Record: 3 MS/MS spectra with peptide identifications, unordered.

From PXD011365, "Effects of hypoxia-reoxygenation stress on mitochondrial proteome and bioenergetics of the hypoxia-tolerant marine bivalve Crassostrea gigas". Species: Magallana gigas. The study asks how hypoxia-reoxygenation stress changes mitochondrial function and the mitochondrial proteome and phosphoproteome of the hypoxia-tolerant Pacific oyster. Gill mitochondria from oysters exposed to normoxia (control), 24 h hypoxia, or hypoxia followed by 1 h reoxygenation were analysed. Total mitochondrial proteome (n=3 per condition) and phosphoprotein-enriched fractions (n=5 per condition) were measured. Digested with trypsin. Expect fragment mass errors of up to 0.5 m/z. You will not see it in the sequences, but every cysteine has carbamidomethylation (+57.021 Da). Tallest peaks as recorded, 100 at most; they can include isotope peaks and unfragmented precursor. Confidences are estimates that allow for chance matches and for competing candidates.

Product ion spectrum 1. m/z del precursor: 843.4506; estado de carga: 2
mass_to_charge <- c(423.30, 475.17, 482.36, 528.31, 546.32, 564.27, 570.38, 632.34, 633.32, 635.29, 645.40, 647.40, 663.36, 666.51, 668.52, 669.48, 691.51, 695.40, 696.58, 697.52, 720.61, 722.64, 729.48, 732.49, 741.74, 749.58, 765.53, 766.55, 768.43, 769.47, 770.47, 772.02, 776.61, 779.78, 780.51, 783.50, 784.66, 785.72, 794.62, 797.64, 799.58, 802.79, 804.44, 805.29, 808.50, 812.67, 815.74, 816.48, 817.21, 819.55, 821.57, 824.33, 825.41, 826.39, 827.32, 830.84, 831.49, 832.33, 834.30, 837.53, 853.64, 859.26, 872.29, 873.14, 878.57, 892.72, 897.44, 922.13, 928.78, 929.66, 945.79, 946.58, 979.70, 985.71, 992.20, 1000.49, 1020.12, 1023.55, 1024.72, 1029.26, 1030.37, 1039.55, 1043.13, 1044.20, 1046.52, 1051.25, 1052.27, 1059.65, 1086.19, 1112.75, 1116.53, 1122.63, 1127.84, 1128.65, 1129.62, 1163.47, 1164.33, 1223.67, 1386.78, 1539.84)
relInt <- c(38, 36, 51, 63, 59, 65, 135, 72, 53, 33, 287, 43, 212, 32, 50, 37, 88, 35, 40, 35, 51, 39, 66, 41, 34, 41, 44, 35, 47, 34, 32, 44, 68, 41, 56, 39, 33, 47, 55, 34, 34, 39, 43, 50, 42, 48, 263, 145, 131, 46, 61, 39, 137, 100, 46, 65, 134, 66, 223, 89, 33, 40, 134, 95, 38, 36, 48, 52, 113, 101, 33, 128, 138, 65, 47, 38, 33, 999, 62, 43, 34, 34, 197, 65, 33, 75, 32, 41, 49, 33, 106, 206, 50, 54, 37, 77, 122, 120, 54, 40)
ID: AVEYTVWPAVFLYK, confident
Calculated mass: 1684.8865 Da
Intensity explained: 39%
Residues whose order the peaks leave open: A1-E3, A9-V10, L12-Y13
Peak annotations: 423.30 = y3 | 570.38 = y4 | 837.53 = y7 | 1023.55 = y8 | 1122.63 = y9 | 1223.67 = y10 | 1386.78 = y11 | 564.27 = b5 | 663.36 = b6 | 946.58 = b8 | 1116.53 = b10 | 1539.84 = b13 | 546.32 = b5-H2O | 645.40 = b6-H2O | 831.49 = b7-H2O | 635.29 = a6 | 834.30 = prec-H2O++ | 832.33 = b7-H2O isotope | 1024.72 = y8 isotope

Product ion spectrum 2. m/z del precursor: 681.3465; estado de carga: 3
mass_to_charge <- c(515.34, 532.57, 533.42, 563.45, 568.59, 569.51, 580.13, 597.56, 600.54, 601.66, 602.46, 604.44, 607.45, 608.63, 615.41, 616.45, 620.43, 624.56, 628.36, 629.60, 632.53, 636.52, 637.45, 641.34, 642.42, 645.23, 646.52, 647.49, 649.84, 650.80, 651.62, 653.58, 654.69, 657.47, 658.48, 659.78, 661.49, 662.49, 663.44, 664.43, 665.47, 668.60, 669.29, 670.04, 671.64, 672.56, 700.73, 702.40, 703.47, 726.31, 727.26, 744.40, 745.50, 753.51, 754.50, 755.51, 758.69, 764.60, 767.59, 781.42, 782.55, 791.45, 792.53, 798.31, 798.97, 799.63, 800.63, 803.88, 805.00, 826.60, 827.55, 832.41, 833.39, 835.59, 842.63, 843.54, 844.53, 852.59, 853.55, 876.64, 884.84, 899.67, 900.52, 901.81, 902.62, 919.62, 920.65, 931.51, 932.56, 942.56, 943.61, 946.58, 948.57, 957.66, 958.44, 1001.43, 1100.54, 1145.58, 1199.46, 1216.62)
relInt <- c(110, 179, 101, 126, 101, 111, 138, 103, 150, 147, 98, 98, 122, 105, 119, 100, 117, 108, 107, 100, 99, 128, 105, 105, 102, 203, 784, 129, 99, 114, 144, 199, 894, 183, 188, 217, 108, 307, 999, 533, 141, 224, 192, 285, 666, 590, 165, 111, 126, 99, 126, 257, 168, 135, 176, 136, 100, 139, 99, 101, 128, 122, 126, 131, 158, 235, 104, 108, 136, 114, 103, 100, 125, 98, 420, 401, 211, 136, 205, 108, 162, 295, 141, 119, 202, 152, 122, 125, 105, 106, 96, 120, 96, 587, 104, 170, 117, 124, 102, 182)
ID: KDDGVELEDVVVEENKPK, confident
Calculated mass: 2041.0215 Da
Intensity explained: 13%
Residues whose order the peaks leave open: G4-V5, E6-D9, E14-K18
Peak annotations: 615.41 = y5 | 744.40 = y6 | 942.56 = y8 | 764.60 = y13++ | 842.63 = y15++ | 957.66 = y17++ | 515.34 = b5 | 1001.43 = b9 | 1100.54 = b10 | 1199.46 = b11 | 649.84 = b12++ | 948.57 = b17++ or y17-H2O++

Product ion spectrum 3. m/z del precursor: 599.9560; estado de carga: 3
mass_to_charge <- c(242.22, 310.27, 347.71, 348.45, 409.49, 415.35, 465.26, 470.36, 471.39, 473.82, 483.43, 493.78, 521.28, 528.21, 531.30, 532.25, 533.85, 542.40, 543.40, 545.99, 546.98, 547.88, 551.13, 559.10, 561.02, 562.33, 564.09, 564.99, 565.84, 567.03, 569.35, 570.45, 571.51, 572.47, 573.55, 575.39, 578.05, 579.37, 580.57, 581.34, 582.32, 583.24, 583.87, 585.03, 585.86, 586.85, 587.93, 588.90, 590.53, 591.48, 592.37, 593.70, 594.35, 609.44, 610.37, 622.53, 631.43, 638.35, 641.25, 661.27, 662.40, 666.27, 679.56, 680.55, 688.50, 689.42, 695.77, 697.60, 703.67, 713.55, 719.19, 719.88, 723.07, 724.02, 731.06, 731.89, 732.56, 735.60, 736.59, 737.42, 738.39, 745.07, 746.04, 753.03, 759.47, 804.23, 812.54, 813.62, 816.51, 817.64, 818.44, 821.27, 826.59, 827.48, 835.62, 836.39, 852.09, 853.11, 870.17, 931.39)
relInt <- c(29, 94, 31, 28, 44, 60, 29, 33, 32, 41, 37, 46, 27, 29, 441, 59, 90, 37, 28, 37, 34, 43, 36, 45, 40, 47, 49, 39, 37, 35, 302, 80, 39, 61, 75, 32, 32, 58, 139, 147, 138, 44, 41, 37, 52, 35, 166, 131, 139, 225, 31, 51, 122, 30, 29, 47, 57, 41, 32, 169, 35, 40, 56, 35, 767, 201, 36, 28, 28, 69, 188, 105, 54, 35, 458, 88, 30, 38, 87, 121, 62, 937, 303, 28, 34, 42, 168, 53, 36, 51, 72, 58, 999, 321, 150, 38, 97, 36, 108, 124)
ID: RMGSNDREDVTNLYK, confident
Calculated mass: 1796.8475 Da
Intensity explained: 42%
Residues whose order the peaks leave open: R1-D6, R7-D9, T11-N12
Peak annotations: 310.27 = y2 | 638.35 = y5 | 737.42 = y6 | 569.35 = y9++ | 661.27 = b6 | 531.30 = b9++ | 580.57 = b10++ | 688.50 = b12++ | 745.07 = b13++ | 826.59 = b14++ | 812.54 = y14-H2O++ | 594.35 = prec-H2O+++ | 662.40 = b6 isotope | 738.39 = y6 isotope